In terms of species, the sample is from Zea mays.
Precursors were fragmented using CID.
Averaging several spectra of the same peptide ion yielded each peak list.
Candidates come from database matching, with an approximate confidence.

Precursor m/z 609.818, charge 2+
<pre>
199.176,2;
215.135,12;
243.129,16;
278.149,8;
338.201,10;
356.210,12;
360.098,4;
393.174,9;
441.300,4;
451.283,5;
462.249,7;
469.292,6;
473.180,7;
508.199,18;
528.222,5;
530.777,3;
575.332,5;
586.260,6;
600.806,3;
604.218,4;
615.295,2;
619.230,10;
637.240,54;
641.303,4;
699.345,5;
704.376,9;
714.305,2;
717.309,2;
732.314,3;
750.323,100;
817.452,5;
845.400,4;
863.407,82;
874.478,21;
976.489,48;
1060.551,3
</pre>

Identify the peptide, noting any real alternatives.
1. ELLLLEDDMK [0.99]

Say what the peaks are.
{"215.135": "a_2", "243.129": "b_2", "278.149": "y_2", "338.201": "b_3-H2O", "356.210": "b_3", "360.098": "EDD internal", "393.174": "y_3", "441.300": "a_4", "451.283": "b_4-H2O", "469.292": "b_4", "473.180": "LEDD internal", "508.199": "y_4", "600.806": "precursor-H2O++", "619.230": "y_5-H2O", "637.240": "y_5", "732.314": "y_6-H2O", "750.323": "y_6", "845.400": "y_7-H2O", "863.407": "y_7", "976.489": "y_8"}

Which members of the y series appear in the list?
y2, y3, y4, y5, y6, y7 and y8.

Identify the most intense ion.
The m/z 750.323 peak is y_6, meaning the last 6 residues (LEDDMK), charge 1+.

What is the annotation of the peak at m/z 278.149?
Assignment for m/z 278.149: y_2, i.e. the last 2 residues (MK), charge 1+.

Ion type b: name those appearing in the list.
b2, b3 and b4.